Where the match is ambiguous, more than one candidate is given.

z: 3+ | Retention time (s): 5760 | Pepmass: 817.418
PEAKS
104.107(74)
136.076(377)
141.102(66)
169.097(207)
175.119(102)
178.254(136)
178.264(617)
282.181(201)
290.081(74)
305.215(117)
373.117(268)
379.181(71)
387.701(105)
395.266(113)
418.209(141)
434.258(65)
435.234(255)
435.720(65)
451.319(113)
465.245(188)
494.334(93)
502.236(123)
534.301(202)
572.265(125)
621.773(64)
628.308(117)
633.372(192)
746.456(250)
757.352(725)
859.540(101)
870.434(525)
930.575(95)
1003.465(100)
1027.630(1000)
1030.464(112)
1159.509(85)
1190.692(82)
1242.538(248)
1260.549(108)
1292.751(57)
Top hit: [+304.2071]-C[+57.0215]YELC[+57.0215]ETYPALLVVPYR - confident
Molecular formula: C106[13C]7H173N23[15N]2O31S2
Theoretical neutral mass: 2449.2346 Da
Matched intensity: 74%
Bond coverage: 15 of 16
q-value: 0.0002
Residues whose order the peaks leave open: P15-Y16
Peak labels: imm Y (136.076), int(PA-CO) (141.102), int(PA) (169.097), y1 (175.119), int(PAL) (282.181), int(C[+57.0215]E) (290.081), cleaved tag (305.215), int(PALL) (395.266), y3-NH3 (418.209), y3 (435.234), b1 (465.245), int(PALLV) (494.334), y4 (534.301), b2 (628.308), y5 (633.372), y6 (746.456), b3 (757.352), y7 (859.540), b4 (870.434), y8 (930.575), y9 (1027.630), b5 (1030.464), b6 (1159.509), y10 (1190.692), b7-H2O (1242.538), b7 (1260.549)

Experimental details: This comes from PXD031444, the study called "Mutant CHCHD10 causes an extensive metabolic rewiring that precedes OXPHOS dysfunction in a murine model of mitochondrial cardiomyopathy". The specimen is from Mus musculus. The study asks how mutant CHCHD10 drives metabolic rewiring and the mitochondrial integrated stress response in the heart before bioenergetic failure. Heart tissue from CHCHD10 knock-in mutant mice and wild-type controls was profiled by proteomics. Conditions of this sample: material: heart. Protease: trypsin. Recorded with HCD fragmentation (instrument: Orbitrap Fusion Lumos).